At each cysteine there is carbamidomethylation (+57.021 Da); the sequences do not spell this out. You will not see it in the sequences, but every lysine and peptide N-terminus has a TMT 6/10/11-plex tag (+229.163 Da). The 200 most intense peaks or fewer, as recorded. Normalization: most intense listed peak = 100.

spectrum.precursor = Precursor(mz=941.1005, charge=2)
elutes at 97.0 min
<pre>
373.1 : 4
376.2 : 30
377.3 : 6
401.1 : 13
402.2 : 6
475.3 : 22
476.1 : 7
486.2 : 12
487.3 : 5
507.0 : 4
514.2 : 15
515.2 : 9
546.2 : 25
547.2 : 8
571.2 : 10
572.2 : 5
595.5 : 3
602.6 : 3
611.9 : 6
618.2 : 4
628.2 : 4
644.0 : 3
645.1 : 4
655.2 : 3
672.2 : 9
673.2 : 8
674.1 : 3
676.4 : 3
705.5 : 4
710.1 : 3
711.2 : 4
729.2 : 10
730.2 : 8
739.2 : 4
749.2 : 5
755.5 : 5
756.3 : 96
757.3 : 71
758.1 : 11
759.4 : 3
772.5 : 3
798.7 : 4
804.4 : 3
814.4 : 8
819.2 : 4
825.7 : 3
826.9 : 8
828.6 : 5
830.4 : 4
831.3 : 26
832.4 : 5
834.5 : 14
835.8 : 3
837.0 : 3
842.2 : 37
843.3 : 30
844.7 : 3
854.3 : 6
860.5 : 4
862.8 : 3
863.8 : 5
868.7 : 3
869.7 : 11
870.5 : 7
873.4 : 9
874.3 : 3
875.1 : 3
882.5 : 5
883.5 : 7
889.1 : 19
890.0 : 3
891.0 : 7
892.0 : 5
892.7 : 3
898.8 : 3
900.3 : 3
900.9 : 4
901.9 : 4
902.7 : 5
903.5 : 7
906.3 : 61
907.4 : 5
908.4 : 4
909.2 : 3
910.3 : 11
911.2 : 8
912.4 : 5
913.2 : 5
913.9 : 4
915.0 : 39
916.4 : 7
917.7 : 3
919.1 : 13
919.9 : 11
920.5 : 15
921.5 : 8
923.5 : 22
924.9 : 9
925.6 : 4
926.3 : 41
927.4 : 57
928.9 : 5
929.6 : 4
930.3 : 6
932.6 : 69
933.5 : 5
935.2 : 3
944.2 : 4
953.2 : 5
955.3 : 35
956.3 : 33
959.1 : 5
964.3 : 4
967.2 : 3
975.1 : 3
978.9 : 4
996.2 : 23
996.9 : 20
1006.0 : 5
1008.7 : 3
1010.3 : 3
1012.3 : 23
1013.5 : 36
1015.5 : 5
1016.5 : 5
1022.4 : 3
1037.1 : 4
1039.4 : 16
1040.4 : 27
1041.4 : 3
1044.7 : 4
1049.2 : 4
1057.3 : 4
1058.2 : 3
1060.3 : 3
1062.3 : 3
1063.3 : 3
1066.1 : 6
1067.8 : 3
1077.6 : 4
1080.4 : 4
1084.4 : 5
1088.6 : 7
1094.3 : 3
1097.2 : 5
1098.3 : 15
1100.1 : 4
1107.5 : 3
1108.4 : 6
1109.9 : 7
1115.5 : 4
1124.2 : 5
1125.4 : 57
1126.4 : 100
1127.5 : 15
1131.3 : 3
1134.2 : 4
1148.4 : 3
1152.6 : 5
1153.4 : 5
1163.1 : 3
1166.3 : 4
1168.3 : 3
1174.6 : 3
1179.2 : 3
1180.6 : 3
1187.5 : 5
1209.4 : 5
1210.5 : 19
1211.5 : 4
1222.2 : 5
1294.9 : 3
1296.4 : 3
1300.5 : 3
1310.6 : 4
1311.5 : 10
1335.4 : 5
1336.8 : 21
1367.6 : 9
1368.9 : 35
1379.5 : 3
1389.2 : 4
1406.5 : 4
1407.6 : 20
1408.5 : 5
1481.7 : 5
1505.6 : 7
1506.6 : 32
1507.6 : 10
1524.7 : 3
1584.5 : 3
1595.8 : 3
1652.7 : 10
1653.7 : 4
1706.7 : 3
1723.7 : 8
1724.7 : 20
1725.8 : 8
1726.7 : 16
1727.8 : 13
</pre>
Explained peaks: 475.3 [y2 +VK], 546.2 [y3 +A], 756.3 [y5 +PL], 926.3 [y7 +GL], 1039.4 [y8 +L], 1152.6 [y9 +L], 1310.6 [y11 +TG], 1367.6 [y12 +G], 401.1 [b2 +GN], 514.2 [b3 +I], 571.2 [b4 +G], 672.2 [b5 +T], 729.2 [b6 +G], 842.2 [b7 +L], 955.3 [b8 +L], 1012.3 [b9 +G], 1125.4 [b10 +L], 1505.6 [b14], 739.2 [y5-17], 655.2 [b5-17], 711.2 [b6-18], 1107.5 [b10-18], 1108.4 [b10-17], 373.1 [a2], 486.2 [a3], 476.1 [y2 M+1], 547.2 [y3 M+1], 572.2 [b4 M+1]
Leading candidate: GNIGTGLLGLPLAVK
Estimated confidence: firm
Modifications: only the fixed ones
Chemical formula: C81[13C]8H155N19[15N]2O22
Precursor error: -0.0 ppm
Share of listed intensity explained: 24%
Backbone bonds with an ion: 12 of 14
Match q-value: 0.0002
Protein: Proton-coupled amino acid transporter 1 (Slc36a1, Q8K4D3)
Neutral mass: 1880.186 Da

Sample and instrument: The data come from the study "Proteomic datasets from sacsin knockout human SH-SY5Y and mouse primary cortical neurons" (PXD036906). This sample is of Mus musculus origin. Digest: trypsin. Dissociation method: CID. Fragment masses are of low resolution, good to about 0.5 m/z.